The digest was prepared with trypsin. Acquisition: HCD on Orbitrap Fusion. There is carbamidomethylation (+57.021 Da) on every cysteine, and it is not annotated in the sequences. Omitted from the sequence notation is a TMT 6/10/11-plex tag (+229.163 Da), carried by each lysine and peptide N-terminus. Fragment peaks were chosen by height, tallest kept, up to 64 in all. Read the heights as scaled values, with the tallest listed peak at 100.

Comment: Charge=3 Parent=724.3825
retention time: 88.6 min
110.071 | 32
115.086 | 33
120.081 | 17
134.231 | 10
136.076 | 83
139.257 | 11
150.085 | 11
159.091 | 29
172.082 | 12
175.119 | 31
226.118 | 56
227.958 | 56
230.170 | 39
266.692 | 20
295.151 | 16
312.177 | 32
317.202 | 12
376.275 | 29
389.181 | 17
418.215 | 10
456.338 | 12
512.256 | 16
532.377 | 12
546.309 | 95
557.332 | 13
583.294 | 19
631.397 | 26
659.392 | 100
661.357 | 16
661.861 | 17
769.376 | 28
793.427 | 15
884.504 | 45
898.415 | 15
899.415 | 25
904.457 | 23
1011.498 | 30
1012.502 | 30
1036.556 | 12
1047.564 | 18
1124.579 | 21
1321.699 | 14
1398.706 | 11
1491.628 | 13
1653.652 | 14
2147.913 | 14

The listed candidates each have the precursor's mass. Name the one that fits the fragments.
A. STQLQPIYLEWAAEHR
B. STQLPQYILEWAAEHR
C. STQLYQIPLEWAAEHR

B = STQLPQYILEWAAEHR. Matched b and y ions: 11 for A, 13 for B and 10 for C.

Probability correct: 90%
Assigned peaks:
| m/z | ion |
|---|---|
| 175.12 | y1 |
| 312.18 | y2 |
| 512.26 | y4 |
| 583.29 | y5 |
| 769.38 | y6 |
| 898.42 | y7 |
| 1011.50 | y8 |
| 1124.58 | y9 |
| 317.20 | b1 |
| 546.31 | b3 |
| 659.39 | b4 |
| 884.50 | b6 |
| 1047.56 | b7 |
| 295.15 | y2-NH3 |
| 631.40 | a4 |
| 226.12 | int(PQ) |
| 389.18 | int(PQY) |
| 110.07 | imm. H |
| 136.08 | imm. Y |
| 159.09 | imm. W |
| 230.17 | whole tag |
| 1012.50 | y8 isotope |